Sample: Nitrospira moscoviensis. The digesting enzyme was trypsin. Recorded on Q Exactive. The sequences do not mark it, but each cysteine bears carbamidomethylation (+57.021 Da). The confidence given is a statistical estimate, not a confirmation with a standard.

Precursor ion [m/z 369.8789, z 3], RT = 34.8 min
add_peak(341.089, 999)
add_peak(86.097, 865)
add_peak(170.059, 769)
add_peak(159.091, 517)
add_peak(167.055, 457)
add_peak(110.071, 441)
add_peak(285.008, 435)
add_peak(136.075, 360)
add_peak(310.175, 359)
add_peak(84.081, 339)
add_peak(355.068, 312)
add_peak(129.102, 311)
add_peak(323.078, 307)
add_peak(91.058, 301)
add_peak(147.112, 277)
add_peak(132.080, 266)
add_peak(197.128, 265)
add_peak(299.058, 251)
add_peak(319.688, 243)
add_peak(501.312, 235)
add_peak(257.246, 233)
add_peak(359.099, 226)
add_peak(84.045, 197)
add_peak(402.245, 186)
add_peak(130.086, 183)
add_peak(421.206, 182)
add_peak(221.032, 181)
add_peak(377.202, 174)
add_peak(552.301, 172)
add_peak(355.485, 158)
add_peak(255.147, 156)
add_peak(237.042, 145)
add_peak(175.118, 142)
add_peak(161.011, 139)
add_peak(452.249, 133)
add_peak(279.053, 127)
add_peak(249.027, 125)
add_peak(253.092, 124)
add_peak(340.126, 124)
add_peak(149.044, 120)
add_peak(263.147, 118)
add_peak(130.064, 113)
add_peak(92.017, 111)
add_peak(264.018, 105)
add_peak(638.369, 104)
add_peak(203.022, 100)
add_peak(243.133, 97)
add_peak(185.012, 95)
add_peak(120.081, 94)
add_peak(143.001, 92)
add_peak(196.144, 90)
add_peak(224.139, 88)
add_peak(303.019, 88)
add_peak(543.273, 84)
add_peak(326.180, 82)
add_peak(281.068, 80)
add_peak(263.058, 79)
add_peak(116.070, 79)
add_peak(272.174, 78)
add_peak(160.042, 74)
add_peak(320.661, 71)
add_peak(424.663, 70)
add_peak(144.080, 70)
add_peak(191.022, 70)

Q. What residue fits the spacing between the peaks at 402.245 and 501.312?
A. Gap of 99.067 observed, consistent with residue mass 99.068 for valine (V).

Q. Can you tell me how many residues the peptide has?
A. It has 9 residues.

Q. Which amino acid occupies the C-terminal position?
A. Leucine or isoleucine [L/I].

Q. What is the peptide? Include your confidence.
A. QLIDHVNRL (prob. 99%)

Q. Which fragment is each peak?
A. 86.097 -> imm(L/I), 110.071 -> imm(H), 319.688 -> y5++, 501.312 -> y4, 84.045 -> imm(Q-NH3), 402.245 -> y3, 377.202 -> y6++, 452.249 -> b4-H2O, 638.369 -> y5, 224.139 -> b2-H2O

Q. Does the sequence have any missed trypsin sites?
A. Total missed: 1 (after R8).

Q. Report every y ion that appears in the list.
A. y3, y4, y5 and y6.